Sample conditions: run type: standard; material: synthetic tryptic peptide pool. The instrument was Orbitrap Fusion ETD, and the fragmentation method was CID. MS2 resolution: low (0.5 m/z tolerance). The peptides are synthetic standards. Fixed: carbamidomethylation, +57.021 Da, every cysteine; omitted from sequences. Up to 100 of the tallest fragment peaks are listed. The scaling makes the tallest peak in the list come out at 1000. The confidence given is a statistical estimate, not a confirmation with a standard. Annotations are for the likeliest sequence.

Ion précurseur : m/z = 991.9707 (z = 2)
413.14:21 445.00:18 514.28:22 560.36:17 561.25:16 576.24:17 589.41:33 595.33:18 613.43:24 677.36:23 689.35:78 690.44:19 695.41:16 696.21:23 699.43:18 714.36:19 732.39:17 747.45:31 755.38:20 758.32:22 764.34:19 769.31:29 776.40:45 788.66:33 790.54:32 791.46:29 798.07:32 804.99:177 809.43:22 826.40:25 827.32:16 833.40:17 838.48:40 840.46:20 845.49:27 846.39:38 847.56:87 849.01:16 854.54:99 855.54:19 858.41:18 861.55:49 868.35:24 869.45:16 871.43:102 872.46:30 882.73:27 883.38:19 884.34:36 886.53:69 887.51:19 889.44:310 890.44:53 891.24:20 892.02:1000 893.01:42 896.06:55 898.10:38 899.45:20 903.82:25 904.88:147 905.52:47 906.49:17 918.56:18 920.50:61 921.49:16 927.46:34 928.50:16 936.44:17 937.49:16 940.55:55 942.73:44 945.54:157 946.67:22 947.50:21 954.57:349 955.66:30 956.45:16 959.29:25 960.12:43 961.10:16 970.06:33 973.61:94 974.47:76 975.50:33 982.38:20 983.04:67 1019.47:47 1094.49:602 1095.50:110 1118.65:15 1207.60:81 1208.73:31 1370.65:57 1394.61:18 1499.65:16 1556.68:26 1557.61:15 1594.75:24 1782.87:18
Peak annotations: 769.31 y7 | 884.34 y8 | 1094.49 y10 | 1207.60 y11 | 1370.65 y12 | 1556.68 y14 | 892.02 y16(2+) | 613.43 b6 | 776.40 b7 | 889.44 b8 | 1594.75 b14 | 847.56 b15(2+) | 904.88 b16(2+) | 954.57 b17(2+) | 758.32 b7-H2O | 871.43 b8-H2O | 945.54 b17-H2O(2+) | 861.55 a8 | 983.04 prec-H2O(2+) | 872.46 b8-H2O 13C | 890.44 b8 13C | 1095.50 y10 13C | 1208.73 y11 13C | 1557.61 y14 13C
Candidate: VTPEGEYIPLDHQDVDVG (99%)
Elemental formula: C87H131N21O32
Calculated mass: 1981.9269 Da
Precursor error: -0.0 ppm
Bonds covered: 11 of 17
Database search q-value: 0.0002
Termini: one end was not made by the enzyme